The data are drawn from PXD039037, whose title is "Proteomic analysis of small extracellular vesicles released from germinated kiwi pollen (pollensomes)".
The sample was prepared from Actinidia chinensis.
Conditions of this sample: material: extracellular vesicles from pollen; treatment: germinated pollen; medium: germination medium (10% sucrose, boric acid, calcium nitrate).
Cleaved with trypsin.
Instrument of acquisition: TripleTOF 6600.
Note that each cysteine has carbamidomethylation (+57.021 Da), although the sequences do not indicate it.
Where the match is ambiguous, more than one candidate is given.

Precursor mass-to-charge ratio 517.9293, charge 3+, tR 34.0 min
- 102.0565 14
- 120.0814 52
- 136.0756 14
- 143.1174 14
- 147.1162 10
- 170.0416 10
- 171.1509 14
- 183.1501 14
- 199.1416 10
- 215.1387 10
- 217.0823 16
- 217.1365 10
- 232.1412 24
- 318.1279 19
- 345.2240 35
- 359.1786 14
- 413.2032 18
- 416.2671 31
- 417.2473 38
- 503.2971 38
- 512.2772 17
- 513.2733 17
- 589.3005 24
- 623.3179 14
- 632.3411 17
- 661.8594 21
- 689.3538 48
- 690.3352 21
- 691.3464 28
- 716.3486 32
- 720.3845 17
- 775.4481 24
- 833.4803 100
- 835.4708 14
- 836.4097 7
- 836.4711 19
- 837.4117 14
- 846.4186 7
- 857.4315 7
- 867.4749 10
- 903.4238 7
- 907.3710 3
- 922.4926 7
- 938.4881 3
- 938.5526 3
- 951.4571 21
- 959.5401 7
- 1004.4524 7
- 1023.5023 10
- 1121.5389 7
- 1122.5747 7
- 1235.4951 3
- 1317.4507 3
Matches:
1. TDTLVADFGESAIGR - 50%
2. TDTIVADFGESAIGR - 50%
Mass alone cannot separate the I and L versions.
Measured neutral mass: 1550.766 Da
Explained peaks (top candidate): immonium E at 102.0565, immonium F at 120.0814, internal TL at 215.1387, b2 at 217.0823, y2 at 232.1412, b3 at 318.1279, y3 at 345.2240, b4-H2O at 413.2032, y4 at 416.2671, y5 at 503.2971, b5-H2O at 512.2772, y6 at 632.3411, y7 at 689.3538, b7 at 716.3486, y8 at 836.4097, y9 at 951.4571, y11 at 1121.5389